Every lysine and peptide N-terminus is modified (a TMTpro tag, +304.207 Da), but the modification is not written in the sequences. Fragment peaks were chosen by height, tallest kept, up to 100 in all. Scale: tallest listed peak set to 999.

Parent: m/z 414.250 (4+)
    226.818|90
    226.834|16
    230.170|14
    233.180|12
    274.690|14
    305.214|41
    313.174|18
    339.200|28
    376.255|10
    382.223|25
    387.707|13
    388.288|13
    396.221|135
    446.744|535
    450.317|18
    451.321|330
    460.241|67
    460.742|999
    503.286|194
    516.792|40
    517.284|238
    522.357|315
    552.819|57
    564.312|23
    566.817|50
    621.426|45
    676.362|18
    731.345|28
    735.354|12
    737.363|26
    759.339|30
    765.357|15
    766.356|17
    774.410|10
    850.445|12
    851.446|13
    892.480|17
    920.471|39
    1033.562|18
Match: TRDNEIVAK
How sure: confident
Lower-ranked matches: n/a
Chemical formula: C59[13C]14H126N16[15N]4O22
Bonds covered: 6 of 8
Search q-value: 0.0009
Order not fixed by the main ion series: T1-D3
Explained peaks: 451.321 (y1), 522.357 (y2), 621.426 (y3), 339.200 (b3^2), 396.221 (b4^2), 920.471 (b5), 460.742 (b5^2), 1033.562 (b6), 517.284 (b6^2), 566.817 (b7^2), 774.410 (b4-17), 387.707 (b4-17^2), 892.480 (a5), 305.214 (tag ion)

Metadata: Proteolytic enzyme: trypsin. Data acquired on Orbitrap Fusion Lumos.